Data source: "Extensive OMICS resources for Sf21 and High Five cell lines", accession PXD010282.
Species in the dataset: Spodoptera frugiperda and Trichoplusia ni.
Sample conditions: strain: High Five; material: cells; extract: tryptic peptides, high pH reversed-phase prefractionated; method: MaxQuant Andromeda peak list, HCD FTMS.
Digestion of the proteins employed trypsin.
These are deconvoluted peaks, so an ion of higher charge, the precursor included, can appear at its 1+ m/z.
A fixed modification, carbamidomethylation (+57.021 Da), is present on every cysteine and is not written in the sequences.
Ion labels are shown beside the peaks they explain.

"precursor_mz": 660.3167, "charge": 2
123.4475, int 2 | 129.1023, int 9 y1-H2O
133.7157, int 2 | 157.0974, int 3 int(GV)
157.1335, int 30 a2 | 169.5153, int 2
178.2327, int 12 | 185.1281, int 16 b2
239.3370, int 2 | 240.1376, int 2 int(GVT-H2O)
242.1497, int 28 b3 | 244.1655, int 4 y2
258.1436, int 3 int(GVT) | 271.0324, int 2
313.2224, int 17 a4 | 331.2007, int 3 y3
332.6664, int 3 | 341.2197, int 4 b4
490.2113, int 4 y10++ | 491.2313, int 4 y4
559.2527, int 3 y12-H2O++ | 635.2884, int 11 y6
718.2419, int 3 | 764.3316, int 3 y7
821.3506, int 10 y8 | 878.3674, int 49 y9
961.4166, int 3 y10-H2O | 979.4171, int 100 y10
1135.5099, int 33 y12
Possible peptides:
1. AIGVTGGEGSCSPK, probability 0.99
Mods: only the fixed ones
Chemical formula: C53H90N16O21S
Matched intensity: 93%
Bonds covered: 10 of 13
Protein match: Phosphatidylinositol 4-phosphate 3-kinase C2 domain-containing subunit alpha isoform X1 (LOC113507614, A0A7E5X1F8)
Protein positions: 624-637